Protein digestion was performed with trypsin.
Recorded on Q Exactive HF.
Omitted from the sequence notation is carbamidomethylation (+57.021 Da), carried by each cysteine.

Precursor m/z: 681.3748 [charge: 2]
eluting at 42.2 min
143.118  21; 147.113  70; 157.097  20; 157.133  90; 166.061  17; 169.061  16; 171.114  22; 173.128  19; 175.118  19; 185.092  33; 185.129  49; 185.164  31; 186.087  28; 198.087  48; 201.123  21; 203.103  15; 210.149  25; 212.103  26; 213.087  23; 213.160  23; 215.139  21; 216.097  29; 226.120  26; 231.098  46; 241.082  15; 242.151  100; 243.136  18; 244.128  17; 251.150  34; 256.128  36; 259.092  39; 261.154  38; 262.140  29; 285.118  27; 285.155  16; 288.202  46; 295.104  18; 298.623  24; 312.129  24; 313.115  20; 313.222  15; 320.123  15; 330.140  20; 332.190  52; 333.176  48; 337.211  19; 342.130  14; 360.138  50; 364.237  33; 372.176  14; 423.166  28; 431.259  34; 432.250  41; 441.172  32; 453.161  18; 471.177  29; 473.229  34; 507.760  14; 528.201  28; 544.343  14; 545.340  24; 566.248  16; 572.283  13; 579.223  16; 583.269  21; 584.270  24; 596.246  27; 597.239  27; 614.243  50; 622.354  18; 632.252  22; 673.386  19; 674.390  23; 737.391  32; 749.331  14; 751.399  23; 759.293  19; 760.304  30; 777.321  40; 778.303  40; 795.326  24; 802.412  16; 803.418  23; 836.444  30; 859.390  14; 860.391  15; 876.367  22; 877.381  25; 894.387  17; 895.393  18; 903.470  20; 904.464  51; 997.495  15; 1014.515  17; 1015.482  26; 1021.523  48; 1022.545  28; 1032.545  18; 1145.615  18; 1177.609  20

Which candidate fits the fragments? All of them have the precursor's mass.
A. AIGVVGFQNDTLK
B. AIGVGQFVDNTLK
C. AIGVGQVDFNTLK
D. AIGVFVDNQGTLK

Candidate C. Compare the matched b and y ions: 5 for A, 6 for B, 8 for C and 5 for D.

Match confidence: almost certain
Ions assigned: 147.113 = y1 | 157.133 = a2 | 185.129 = b2 | 242.151 = b3 | 622.354 = y5 | 737.391 = y6 | 836.444 = y7 | 1021.523 = y9 | 1177.609 = y11